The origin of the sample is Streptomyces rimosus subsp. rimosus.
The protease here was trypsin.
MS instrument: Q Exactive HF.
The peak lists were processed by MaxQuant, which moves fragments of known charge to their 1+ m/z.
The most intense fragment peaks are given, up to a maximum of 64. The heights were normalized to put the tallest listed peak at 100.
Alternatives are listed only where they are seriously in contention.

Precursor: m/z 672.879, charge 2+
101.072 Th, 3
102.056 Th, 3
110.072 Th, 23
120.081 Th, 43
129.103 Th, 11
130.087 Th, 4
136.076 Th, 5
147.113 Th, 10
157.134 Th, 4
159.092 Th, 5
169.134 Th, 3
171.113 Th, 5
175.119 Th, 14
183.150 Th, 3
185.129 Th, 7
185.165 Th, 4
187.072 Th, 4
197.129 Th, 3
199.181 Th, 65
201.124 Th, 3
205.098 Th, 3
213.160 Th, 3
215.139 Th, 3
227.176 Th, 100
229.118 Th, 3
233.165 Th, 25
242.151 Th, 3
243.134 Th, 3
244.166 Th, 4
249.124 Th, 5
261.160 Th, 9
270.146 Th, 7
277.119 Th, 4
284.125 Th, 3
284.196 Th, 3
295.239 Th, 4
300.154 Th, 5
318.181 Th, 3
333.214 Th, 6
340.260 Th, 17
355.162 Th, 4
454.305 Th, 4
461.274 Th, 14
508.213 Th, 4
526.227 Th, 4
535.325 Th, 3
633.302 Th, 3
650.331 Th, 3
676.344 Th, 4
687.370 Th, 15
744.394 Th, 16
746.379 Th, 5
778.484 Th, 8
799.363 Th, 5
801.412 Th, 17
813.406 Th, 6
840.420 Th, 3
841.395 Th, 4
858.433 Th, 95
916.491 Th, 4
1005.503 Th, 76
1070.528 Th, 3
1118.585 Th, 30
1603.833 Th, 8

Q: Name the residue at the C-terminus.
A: Lysine, symbol K.

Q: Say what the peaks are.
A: 147.113 y1 +K, 333.214 y3 +SV, 461.274 y5 +GA, 687.370 y7 +PE, 744.394 y8 +G, 801.412 y9 +G, 858.433 y10 +G, 1005.503 y11 +F, 1118.585 y12 +L, 227.176 b2 +LL, 340.260 b3 +L, 129.103 y1-18, 130.087 y1-17, 840.420 y10-18, 199.181 a2, 187.072 int. EG, 205.098 int. FG, 233.165 int. LF-28, 261.160 int. LF, 284.125 int. GPE, 318.181 int. LFG, 355.162 int. PEGA, 102.056 immonium E, 120.081 immonium F

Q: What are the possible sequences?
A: LLLFGGGPEGASVK, 99%

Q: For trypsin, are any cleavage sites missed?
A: None.